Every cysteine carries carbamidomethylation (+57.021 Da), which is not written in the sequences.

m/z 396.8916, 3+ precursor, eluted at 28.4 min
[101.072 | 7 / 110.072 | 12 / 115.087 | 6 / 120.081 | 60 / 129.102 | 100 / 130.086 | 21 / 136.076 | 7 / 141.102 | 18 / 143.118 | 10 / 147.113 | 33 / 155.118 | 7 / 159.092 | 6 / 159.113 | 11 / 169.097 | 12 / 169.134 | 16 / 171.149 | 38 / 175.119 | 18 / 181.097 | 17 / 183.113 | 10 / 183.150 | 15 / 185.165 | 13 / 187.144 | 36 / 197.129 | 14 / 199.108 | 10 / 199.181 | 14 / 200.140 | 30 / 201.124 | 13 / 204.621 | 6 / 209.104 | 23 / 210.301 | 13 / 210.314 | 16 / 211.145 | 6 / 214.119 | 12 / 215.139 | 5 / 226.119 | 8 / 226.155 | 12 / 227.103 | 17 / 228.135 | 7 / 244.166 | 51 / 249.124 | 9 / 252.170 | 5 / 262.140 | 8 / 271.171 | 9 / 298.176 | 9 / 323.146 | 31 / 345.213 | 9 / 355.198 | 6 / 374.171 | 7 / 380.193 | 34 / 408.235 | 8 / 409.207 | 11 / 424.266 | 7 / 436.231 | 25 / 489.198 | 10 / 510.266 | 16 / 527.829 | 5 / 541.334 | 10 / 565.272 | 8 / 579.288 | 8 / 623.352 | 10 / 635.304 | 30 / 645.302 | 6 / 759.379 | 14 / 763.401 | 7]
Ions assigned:
- y1, 147.113
- y2, 262.140
- y3, 409.207
- y5, 635.304
- y6, 763.401
- y1-18, 129.102
- y1-17, 130.086
- a2, 171.149
- int(KPE), 355.198
- int(PEF), 374.171
- int(PEFD), 489.198
- Imm-F, 120.081
Best match: VVNLKPEFDK
Probability: 99%
Formula: C55H89N13O16
Matched intensity: 32%
Bond coverage: 5 of 9
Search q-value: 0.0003
Neutral mass: 1187.653 Da
Order not fixed by the main ion series: V1-L4, P6-E7

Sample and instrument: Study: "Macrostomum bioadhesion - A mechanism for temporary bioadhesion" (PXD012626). The analysed material came from Macrostomum lignano. Conditions of this sample: strain: DV1. Protein digestion was performed with trypsin. Which instrument and fragmentation? Q Exactive and HCD.